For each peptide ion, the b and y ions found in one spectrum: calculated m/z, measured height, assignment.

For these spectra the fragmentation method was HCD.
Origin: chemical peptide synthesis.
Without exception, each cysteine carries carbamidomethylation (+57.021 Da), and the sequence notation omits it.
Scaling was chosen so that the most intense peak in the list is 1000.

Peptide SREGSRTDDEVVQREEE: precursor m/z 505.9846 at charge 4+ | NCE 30
```text
mz: 567.245, rel: 1000, ion: b10++
mz: 616.779, rel: 588, ion: b11++
mz: 690.305, rel: 331, ion: y5
mz: 502.723, rel: 262, ion: b9++
mz: 148.060, rel: 190, ion: y1
mz: 789.374, rel: 177, ion: y6
mz: 625.293, rel: 171, ion: b16+++
mz: 562.247, rel: 85, ion: y4
mz: 666.313, rel: 76, ion: b12++
mz: 582.279, rel: 50, ion: b15+++
mz: 445.210, rel: 35, ion: b8++
mz: 395.190, rel: 30, ion: y6++
mz: 539.264, rel: 26, ion: b14+++
```

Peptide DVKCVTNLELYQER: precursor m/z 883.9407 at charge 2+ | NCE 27
```text
mz: 776.893, rel: 1000, ion: y12++
mz: 1165.585, rel: 678, ion: y9
mz: 503.228, rel: 449, ion: b4
mz: 837.410, rel: 437, ion: y6
mz: 826.427, rel: 354, ion: y13++
mz: 602.297, rel: 297, ion: b5
mz: 595.283, rel: 291, ion: y4
mz: 1264.653, rel: 288, ion: y10
mz: 708.367, rel: 288, ion: y5
mz: 1064.537, rel: 287, ion: y8
mz: 950.494, rel: 231, ion: y7
mz: 432.220, rel: 208, ion: y3
mz: 1424.684, rel: 180, ion: y11
mz: 175.119, rel: 139, ion: y1
mz: 343.198, rel: 128, ion: b3
mz: 304.162, rel: 92, ion: y2
mz: 703.344, rel: 91, ion: b6
mz: 930.471, rel: 64, ion: b8
mz: 817.387, rel: 61, ion: b7
mz: 215.103, rel: 43, ion: b2
mz: 1059.514, rel: 37, ion: b9
mz: 1172.598, rel: 31, ion: b10
mz: 712.846, rel: 25, ion: y11++
mz: 1335.661, rel: 14, ion: b11
```

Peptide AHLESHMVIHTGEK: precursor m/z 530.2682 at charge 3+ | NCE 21
```text
mz: 690.851, rel: 1000, ion: y12++
mz: 209.103, rel: 351, ion: b2
mz: 634.309, rel: 224, ion: y11++
mz: 453.219, rel: 216, ion: b8++
mz: 403.684, rel: 215, ion: b7++
mz: 684.367, rel: 179, ion: y6
mz: 783.436, rel: 170, ion: y7
mz: 338.164, rel: 165, ion: b6++
mz: 569.787, rel: 132, ion: y10++
mz: 457.742, rel: 103, ion: y8++
mz: 675.321, rel: 102, ion: b6
mz: 721.846, rel: 99, ion: b13++
mz: 571.283, rel: 76, ion: y5
mz: 509.761, rel: 68, ion: b9++
mz: 914.476, rel: 68, ion: y8
mz: 322.187, rel: 58, ion: b3
mz: 147.113, rel: 45, ion: y1
mz: 434.225, rel: 43, ion: y4
mz: 451.230, rel: 41, ion: b4
mz: 526.271, rel: 36, ion: y9++
mz: 392.222, rel: 28, ion: y7++
```

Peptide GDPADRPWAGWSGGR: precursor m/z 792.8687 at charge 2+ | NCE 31
```text
mz: 706.845, rel: 1000, ion: y13++
mz: 565.286, rel: 116, ion: y10++
mz: 973.464, rel: 53, ion: y9
mz: 175.119, rel: 11, ion: y1
mz: 612.274, rel: 9, ion: b6
mz: 764.358, rel: 8, ion: y14++
mz: 690.332, rel: 6, ion: y7
mz: 562.273, rel: 5, ion: y5
mz: 619.295, rel: 4, ion: y6
mz: 232.140, rel: 4, ion: y2
```

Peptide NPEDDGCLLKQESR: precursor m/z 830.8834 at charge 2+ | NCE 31
```text
mz: 773.862, rel: 1000, ion: y13++
mz: 1090.567, rel: 364, ion: y9
mz: 519.252, rel: 344, ion: y4
mz: 1320.621, rel: 321, ion: y11
mz: 647.347, rel: 312, ion: y5
mz: 262.151, rel: 287, ion: y2
mz: 1205.594, rel: 223, ion: y10
mz: 760.431, rel: 221, ion: y6
mz: 725.336, rel: 194, ion: y12++
mz: 603.301, rel: 165, ion: y10++
mz: 545.787, rel: 160, ion: y9++
mz: 873.515, rel: 151, ion: y7
mz: 212.103, rel: 148, ion: b2
mz: 391.194, rel: 142, ion: y3
mz: 1449.664, rel: 119, ion: y12
mz: 660.814, rel: 116, ion: y11++
mz: 571.199, rel: 101, ion: b5
mz: 341.146, rel: 86, ion: b3
mz: 456.173, rel: 82, ion: b4
mz: 1033.546, rel: 77, ion: y8
mz: 175.119, rel: 75, ion: y1
mz: 1399.616, rel: 58, ion: b12
mz: 901.336, rel: 55, ion: b8
mz: 1014.420, rel: 37, ion: b9
mz: 788.252, rel: 30, ion: b7
mz: 628.221, rel: 24, ion: b6
mz: 1142.515, rel: 24, ion: b10
mz: 517.277, rel: 22, ion: y8++
mz: 1270.573, rel: 20, ion: b11
mz: 1546.717, rel: 18, ion: y13
mz: 1486.648, rel: 13, ion: b13
```

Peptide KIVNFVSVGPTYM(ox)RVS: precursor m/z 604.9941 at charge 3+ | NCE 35
```text
mz: 602.366, rel: 1000, ion: b5
mz: 106.050, rel: 892, ion: y1
mz: 671.318, rel: 858, ion: y5
mz: 772.366, rel: 851, ion: y6
mz: 788.466, rel: 758, ion: b7
mz: 435.213, rel: 739, ion: y7++
mz: 869.419, rel: 656, ion: y7
mz: 926.440, rel: 601, ion: y8
mz: 508.255, rel: 440, ion: y4
mz: 701.434, rel: 373, ion: b6
mz: 463.724, rel: 217, ion: y8++
mz: 341.255, rel: 205, ion: b3
mz: 394.737, rel: 195, ion: b7++
mz: 455.298, rel: 192, ion: b4
mz: 1112.541, rel: 148, ion: y10
mz: 944.556, rel: 141, ion: b9
mz: 887.535, rel: 135, ion: b8
mz: 242.186, rel: 122, ion: b2
mz: 336.163, rel: 116, ion: y5++
```

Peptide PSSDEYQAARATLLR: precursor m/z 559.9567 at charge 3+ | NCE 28
```text
mz: 790.905, rel: 1000, ion: y14++
mz: 747.389, rel: 682, ion: y13++
mz: 646.359, rel: 151, ion: y11++
mz: 185.092, rel: 127, ion: b2
mz: 703.873, rel: 126, ion: y12++
mz: 581.838, rel: 103, ion: y10++
mz: 175.119, rel: 37, ion: y1
mz: 387.151, rel: 30, ion: b4
mz: 500.307, rel: 27, ion: y9++
mz: 752.376, rel: 18, ion: b14++
mz: 436.277, rel: 14, ion: y8++
mz: 272.124, rel: 13, ion: b3
mz: 516.194, rel: 12, ion: b5
mz: 573.372, rel: 12, ion: y5
mz: 639.291, rel: 10, ion: b12++
mz: 695.833, rel: 9, ion: b13++
mz: 400.759, rel: 4, ion: y7++
mz: 502.335, rel: 4, ion: y4
mz: 365.240, rel: 3, ion: y6++
mz: 679.257, rel: 3, ion: b6
mz: 288.203, rel: 3, ion: y2
```

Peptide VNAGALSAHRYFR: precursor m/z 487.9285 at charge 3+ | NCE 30
```text
mz: 624.833, rel: 1000, ion: y11++
mz: 681.855, rel: 675, ion: y12++
mz: 589.315, rel: 582, ion: y10++
mz: 214.119, rel: 233, ion: b2
mz: 525.286, rel: 228, ion: y8++
mz: 560.804, rel: 209, ion: y9++
mz: 468.744, rel: 124, ion: y7++
mz: 175.119, rel: 69, ion: y1
mz: 526.298, rel: 63, ion: b6
mz: 285.156, rel: 35, ion: b3
mz: 425.228, rel: 21, ion: y6++
mz: 485.251, rel: 19, ion: y3
mz: 389.709, rel: 15, ion: y5++
mz: 322.187, rel: 10, ion: y2
mz: 936.480, rel: 5, ion: y7
mz: 849.448, rel: 4, ion: y6
```

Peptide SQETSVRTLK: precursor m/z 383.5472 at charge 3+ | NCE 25
```text
mz: 467.272, rel: 1000, ion: y8++
mz: 216.098, rel: 395, ion: b2
mz: 402.751, rel: 390, ion: y7++
mz: 352.227, rel: 288, ion: y6++
mz: 147.113, rel: 255, ion: y1
mz: 703.446, rel: 227, ion: y6
mz: 616.414, rel: 81, ion: y5
mz: 517.346, rel: 79, ion: y4
mz: 501.764, rel: 74, ion: b9++
mz: 804.494, rel: 61, ion: y7
mz: 531.301, rel: 55, ion: y9++
mz: 260.197, rel: 44, ion: y2
mz: 361.245, rel: 42, ion: y3
mz: 308.711, rel: 40, ion: y5++
mz: 345.140, rel: 21, ion: b3
```

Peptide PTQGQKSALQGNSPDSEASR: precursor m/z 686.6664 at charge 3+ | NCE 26
```text
mz: 761.342, rel: 1000, ion: y7
mz: 649.328, rel: 532, ion: b13++
mz: 381.175, rel: 380, ion: y7++
mz: 1019.439, rel: 358, ion: y10
mz: 848.374, rel: 272, ion: y8
mz: 520.280, rel: 228, ion: b10++
mz: 866.416, rel: 204, ion: y17++
mz: 605.812, rel: 203, ion: b12++
mz: 930.446, rel: 198, ion: y18++
mz: 199.108, rel: 183, ion: b2
mz: 549.263, rel: 164, ion: y5
mz: 424.691, rel: 156, ion: y8++
mz: 980.970, rel: 147, ion: y19++
mz: 512.246, rel: 134, ion: b5
mz: 911.495, rel: 127, ion: b9
mz: 962.417, rel: 115, ion: y9
mz: 574.252, rel: 114, ion: y11++
mz: 548.791, rel: 104, ion: b11++
mz: 327.166, rel: 95, ion: b3
mz: 664.290, rel: 77, ion: y6
mz: 1147.497, rel: 68, ion: y11
mz: 456.251, rel: 67, ion: b9++
mz: 1039.553, rel: 65, ion: b10
mz: 798.410, rel: 62, ion: b8
mz: 333.188, rel: 59, ion: y3
mz: 1297.650, rel: 56, ion: b13
mz: 510.223, rel: 48, ion: y10++
mz: 773.876, rel: 47, ion: y15++
mz: 630.794, rel: 43, ion: y12++
mz: 755.368, rel: 38, ion: b15++
mz: 462.231, rel: 37, ion: y4
mz: 1096.575, rel: 33, ion: b11
mz: 262.151, rel: 29, ion: y2
mz: 666.313, rel: 29, ion: y13++
mz: 384.188, rel: 27, ion: b4
mz: 481.712, rel: 26, ion: y9++
mz: 863.406, rel: 25, ion: b17++
mz: 399.709, rel: 24, ion: b8++
mz: 1210.617, rel: 24, ion: b12
mz: 175.119, rel: 23, ion: y1
mz: 837.906, rel: 23, ion: y16++
mz: 727.373, rel: 20, ion: b7
mz: 709.829, rel: 15, ion: y14++
mz: 697.855, rel: 14, ion: b14++
mz: 364.190, rel: 12, ion: b7++
mz: 1260.582, rel: 11, ion: y12
mz: 898.924, rel: 10, ion: b18++
```

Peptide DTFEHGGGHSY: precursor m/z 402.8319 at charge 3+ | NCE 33
```text
mz: 577.237, rel: 1000, ion: y6
mz: 182.081, rel: 939, ion: y1
mz: 357.651, rel: 907, ion: y7++
mz: 269.113, rel: 799, ion: y2
mz: 714.295, rel: 475, ion: y7
mz: 422.173, rel: 270, ion: y8++
mz: 217.082, rel: 260, ion: b2
mz: 495.707, rel: 255, ion: y9++
mz: 406.172, rel: 170, ion: y3
mz: 520.215, rel: 139, ion: y5
mz: 463.194, rel: 60, ion: y4
mz: 469.691, rel: 48, ion: b9++
mz: 843.338, rel: 40, ion: y8
```

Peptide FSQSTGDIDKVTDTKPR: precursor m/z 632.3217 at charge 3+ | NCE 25
```text
mz: 766.899, rel: 1000, ion: y14++
mz: 830.929, rel: 437, ion: y15++
mz: 874.445, rel: 375, ion: y16++
mz: 723.383, rel: 361, ion: y13++
mz: 672.859, rel: 338, ion: y12++
mz: 235.108, rel: 197, ion: b2
mz: 717.389, rel: 107, ion: y6
mz: 501.314, rel: 103, ion: y4
mz: 586.835, rel: 66, ion: y10++
mz: 616.341, rel: 61, ion: y5
mz: 363.166, rel: 54, ion: b3
mz: 450.198, rel: 50, ion: b4
mz: 472.780, rel: 45, ion: y8++
mz: 251.161, rel: 39, ion: y4++
mz: 644.349, rel: 37, ion: y11++
mz: 359.198, rel: 36, ion: y6++
mz: 816.457, rel: 31, ion: y7
mz: 272.172, rel: 31, ion: y2
mz: 530.293, rel: 21, ion: y9++
mz: 551.246, rel: 20, ion: b5
mz: 408.732, rel: 20, ion: y7++
mz: 640.312, rel: 17, ion: b12++
mz: 589.788, rel: 16, ion: b11++
mz: 944.552, rel: 13, ion: y8
mz: 400.267, rel: 13, ion: y3
mz: 697.825, rel: 12, ion: b13++
mz: 175.119, rel: 12, ion: y1
mz: 1079.500, rel: 11, ion: b10
mz: 951.405, rel: 11, ion: b9
mz: 1178.569, rel: 10, ion: b11
mz: 540.254, rel: 8, ion: b10++
mz: 1059.579, rel: 7, ion: y9
mz: 1394.643, rel: 6, ion: b13
mz: 836.378, rel: 6, ion: b8
mz: 812.397, rel: 4, ion: b15++
mz: 308.674, rel: 4, ion: y5++
mz: 1172.663, rel: 4, ion: y10
mz: 860.923, rel: 3, ion: b16++
```

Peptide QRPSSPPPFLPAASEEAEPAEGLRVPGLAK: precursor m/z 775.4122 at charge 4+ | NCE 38
```text
mz: 375.698, rel: 1000, ion: b7++
mz: 1207.716, rel: 921, ion: y12
mz: 327.172, rel: 688, ion: b6++
mz: 604.362, rel: 544, ion: y12++
mz: 994.510, rel: 539, ion: b9
mz: 556.284, rel: 530, ion: b5
mz: 1107.595, rel: 438, ion: b10
mz: 424.225, rel: 426, ion: b8++
mz: 485.308, rel: 320, ion: y5
mz: 996.523, rel: 305, ion: y20++
mz: 147.113, rel: 216, ion: y1
mz: 910.583, rel: 199, ion: y9
mz: 497.759, rel: 193, ion: b9++
mz: 218.150, rel: 184, ion: y2
mz: 912.479, rel: 160, ion: y18++
mz: 554.301, rel: 153, ion: b10++
mz: 1336.758, rel: 149, ion: y13
mz: 285.167, rel: 137, ion: b2
mz: 877.466, rel: 136, ion: y26+++
mz: 704.401, rel: 135, ion: y14++
mz: 1407.795, rel: 129, ion: y14
mz: 876.960, rel: 120, ion: y17++
mz: 768.923, rel: 102, ion: y15++
mz: 1039.626, rel: 97, ion: y10
mz: 668.883, rel: 86, ion: y13++
mz: 1536.838, rel: 76, ion: y15
mz: 664.685, rel: 73, ion: y20+++
mz: 947.997, rel: 73, ion: y19++
mz: 833.444, rel: 69, ion: y16++
mz: 1110.663, rel: 66, ion: y11
mz: 740.478, rel: 61, ion: y7
mz: 584.377, rel: 54, ion: y6
mz: 653.337, rel: 51, ion: b6
mz: 469.252, rel: 36, ion: b4
mz: 602.827, rel: 36, ion: b11++
mz: 750.389, rel: 36, ion: b7
mz: 331.234, rel: 32, ion: y3
mz: 1752.913, rel: 30, ion: y17
mz: 388.255, rel: 24, ion: y4
mz: 923.472, rel: 24, ion: b27+++
mz: 1665.881, rel: 21, ion: y16
mz: 853.562, rel: 20, ion: y8
mz: 904.464, rel: 19, ion: b26+++
mz: 455.795, rel: 18, ion: y9++
mz: 278.646, rel: 17, ion: b5++
mz: 847.442, rel: 17, ion: b8
```

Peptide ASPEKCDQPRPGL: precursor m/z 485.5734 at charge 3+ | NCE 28
```text
mz: 648.822, rel: 1000, ion: y11++
mz: 539.330, rel: 469, ion: y5
mz: 159.076, rel: 228, ion: b2
mz: 535.774, rel: 207, ion: y9++
mz: 600.296, rel: 176, ion: y10++
mz: 942.446, rel: 126, ion: y8
mz: 667.389, rel: 117, ion: y6
mz: 286.176, rel: 62, ion: y3
mz: 692.338, rel: 51, ion: y12++
mz: 270.169, rel: 46, ion: y5++
mz: 1070.541, rel: 46, ion: y9
mz: 782.416, rel: 40, ion: y7
mz: 442.277, rel: 22, ion: y4
mz: 132.102, rel: 17, ion: y1
mz: 1199.584, rel: 11, ion: y10
mz: 585.272, rel: 9, ion: b10++
```